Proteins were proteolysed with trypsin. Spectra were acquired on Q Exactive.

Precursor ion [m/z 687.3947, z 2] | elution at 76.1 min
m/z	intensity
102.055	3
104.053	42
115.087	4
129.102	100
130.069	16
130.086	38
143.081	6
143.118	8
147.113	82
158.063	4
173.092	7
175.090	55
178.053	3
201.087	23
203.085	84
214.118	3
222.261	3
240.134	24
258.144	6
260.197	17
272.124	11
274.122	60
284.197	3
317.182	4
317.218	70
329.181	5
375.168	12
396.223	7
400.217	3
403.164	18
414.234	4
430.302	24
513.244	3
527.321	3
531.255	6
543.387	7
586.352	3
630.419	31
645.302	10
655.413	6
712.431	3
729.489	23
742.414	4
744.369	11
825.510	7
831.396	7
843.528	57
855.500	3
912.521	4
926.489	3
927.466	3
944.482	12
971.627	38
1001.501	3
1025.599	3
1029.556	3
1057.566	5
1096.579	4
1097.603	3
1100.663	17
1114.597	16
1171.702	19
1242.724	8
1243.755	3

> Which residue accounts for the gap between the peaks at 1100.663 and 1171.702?
Taking the difference yields 71.039, in agreement with alanine (A), residue mass 71.037.

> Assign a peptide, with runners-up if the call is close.
MAAEKNVSLIGIK
Estimated confidence: confident

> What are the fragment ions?
102.055 -> immonium E, 104.053 -> immonium M, 115.087 -> internal AA-CO, 129.102 -> y1-H2O, 130.086 -> y1-NH3, 143.081 -> internal AA, 147.113 -> y1, 173.092 -> internal AE-CO, 175.090 -> a2, 201.087 -> internal AE, 203.085 -> b2, 214.118 -> internal NV, 240.134 -> internal EK-H2O, 258.144 -> internal EK, 260.197 -> y2, 272.124 -> internal AAE, 274.122 -> b3, 284.197 -> internal LIG, 317.218 -> y3, 329.181 -> internal AEK, 375.168 -> a4, 400.217 -> internal AAEK, 403.164 -> b4, 414.234 -> internal NVSL, 430.302 -> y4, 513.244 -> b5-H2O, 531.255 -> b5, 543.387 -> y5, 586.352 -> y11(2+), 630.419 -> y6, 645.302 -> b6, 729.489 -> y7, 744.369 -> b7, 825.510 -> y8-H2O, 831.396 -> b8, 843.528 -> y8, 927.466 -> b9-NH3, 944.482 -> b9, 971.627 -> y9, 1057.566 -> b10, 1096.579 -> b11-H2O, 1100.663 -> y10, 1114.597 -> b11, 1171.702 -> y11

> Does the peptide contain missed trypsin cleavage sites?
1, after K5.

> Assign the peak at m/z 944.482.
m/z 944.482 is b9: the first 9 residues (MAAEKNVSL), charge 1+.

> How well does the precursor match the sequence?
The calculated m/z comes out at 687.3947, for an error of 0.0 ppm.